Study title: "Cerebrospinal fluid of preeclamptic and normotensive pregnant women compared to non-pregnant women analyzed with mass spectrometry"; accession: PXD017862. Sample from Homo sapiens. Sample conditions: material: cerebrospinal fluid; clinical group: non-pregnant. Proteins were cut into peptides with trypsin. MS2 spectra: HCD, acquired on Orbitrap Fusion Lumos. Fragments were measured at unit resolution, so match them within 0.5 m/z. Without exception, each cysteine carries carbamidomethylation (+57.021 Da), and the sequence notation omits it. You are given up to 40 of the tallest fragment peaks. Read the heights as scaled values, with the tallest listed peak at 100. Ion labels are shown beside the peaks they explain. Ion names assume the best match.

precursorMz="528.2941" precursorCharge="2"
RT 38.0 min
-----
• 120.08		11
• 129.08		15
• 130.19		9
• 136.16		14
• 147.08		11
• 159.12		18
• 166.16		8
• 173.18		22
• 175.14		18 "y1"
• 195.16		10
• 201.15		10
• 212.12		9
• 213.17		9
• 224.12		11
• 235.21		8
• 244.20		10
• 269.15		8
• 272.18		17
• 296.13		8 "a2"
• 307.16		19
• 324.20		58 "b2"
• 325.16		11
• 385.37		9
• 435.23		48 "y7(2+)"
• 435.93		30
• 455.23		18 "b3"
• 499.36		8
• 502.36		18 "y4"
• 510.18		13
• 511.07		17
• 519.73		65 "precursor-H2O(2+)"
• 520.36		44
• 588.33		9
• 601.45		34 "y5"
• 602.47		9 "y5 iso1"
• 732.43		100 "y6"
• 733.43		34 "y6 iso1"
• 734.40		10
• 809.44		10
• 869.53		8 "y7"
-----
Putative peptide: WHMVLLTR, probability 99%
Mods: none
Calculated mass: 1054.5746 Da
Precursor mass error: -0.9 ppm
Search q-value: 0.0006
From protein: Neurexin-2 (NRXN2, Q9P2S2)
Position in protein: 112-119
Protein's organism: Homo sapiens
Order not fixed by the main ion series: L5-T7